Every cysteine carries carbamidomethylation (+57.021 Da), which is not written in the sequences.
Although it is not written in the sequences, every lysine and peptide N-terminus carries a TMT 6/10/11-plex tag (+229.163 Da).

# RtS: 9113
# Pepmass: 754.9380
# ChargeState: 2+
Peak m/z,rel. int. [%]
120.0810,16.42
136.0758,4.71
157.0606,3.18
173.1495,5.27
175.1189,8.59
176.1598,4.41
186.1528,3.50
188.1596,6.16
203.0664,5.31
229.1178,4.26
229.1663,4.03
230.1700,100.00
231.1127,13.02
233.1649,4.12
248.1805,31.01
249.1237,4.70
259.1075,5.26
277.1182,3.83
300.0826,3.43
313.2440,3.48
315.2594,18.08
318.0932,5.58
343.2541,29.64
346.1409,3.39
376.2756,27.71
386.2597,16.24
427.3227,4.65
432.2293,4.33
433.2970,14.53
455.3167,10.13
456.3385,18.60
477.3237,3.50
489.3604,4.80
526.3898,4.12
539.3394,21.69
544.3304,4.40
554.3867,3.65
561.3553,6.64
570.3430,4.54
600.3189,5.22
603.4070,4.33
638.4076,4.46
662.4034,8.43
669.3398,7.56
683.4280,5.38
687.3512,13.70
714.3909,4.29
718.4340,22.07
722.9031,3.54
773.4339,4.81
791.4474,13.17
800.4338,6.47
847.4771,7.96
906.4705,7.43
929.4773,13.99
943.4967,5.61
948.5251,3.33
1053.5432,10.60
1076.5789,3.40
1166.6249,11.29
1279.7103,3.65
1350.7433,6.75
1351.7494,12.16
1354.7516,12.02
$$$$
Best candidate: LLFDETQGK - 99%
Modifications: only the fixed ones
Elemental formula: C63[13C]8H115N13[15N]2O20
Monoisotopic mass: 1507.8652 Da
Explained intensity: 52%
Bonds covered: 8 of 8
Protein's organism: Homo sapiens
Order taken from the database: none
Assignments: 376.2756 is y1 +K, 433.2970 is y2 +G, 561.3553 is y3 +Q, 662.4034 is y4 +T, 791.4474 is y5 +E, 906.4705 is y6 +D, 1053.5432 is y7 +F, 1166.6249 is y8 +L, 343.2541 is b1 +L, 456.3385 is b2 +L, 603.4070 is b3 +F, 718.4340 is b4 +D, 847.4771 is b5 +E, 948.5251 is b6 +T, 1076.5789 is b7 +Q, 544.3304 is y3-NH3, 773.4339 is y5-H2O, 315.2594 is a1, 120.0810 is immonium F, 230.1700 is tag ion

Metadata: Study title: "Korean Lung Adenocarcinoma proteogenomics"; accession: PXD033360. Biological source: Homo sapiens. The sample: material: lung tissue; clinical group: never-smoker lung adenocarcinoma without EGFR or ALK alteration; extract: tryptic peptides, high-pH reversed-phase fraction, global proteome; fraction: 7. Protease: trypsin. The mass spectrometer used was Q Exactive, with HCD as the fragmentation method.